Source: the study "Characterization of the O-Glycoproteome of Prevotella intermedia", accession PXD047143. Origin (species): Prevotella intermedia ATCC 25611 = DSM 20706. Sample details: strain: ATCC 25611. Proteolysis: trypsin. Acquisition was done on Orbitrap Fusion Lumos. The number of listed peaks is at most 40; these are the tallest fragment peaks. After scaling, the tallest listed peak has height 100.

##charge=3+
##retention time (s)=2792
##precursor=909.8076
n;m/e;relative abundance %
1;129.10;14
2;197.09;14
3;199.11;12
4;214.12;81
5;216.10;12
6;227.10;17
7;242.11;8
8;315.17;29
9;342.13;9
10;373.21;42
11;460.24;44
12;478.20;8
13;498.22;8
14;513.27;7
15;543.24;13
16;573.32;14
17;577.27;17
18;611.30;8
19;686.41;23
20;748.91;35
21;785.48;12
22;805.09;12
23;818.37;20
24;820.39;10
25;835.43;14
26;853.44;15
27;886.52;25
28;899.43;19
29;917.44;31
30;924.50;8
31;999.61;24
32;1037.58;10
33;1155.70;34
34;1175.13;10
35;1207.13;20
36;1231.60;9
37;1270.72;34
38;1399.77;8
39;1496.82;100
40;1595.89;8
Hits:
1. VNTP(+15.99)GSVSDMKVPEN(+0.98)GVLTVLISPEK [55%]
2. VNTPGSVSDM(+15.99)KVPEN(+0.98)GVLTVLISPEK [45%]
Neutral mass: 2726.401 Da
Assigned peaks (top candidate):
  129.10 y(1)-H2O
  197.09 b(2)-NH3
  199.11 int PE-CO
  214.12 b(2)
  216.10 int NT
  227.10 int PE
  315.17 b(3)
  342.13 int PEN(+0.98)
  373.21 y(3)
  460.24 y(4)
  498.22 int PEN(+0.98)GV
  573.32 y(5)
  611.30 int PEN(+0.98)GVL
  686.41 y(6)
  748.91 y(14)(2+)
  785.48 y(7)
  805.09 y(23)(3+)
  886.52 y(8)
  999.61 y(9)
  1155.70 y(11)
  1207.13 y(23)(2+)
  1231.60 b(12)
  1270.72 y(12)
  1399.77 y(13)
  1496.82 y(14)
  1595.89 y(15)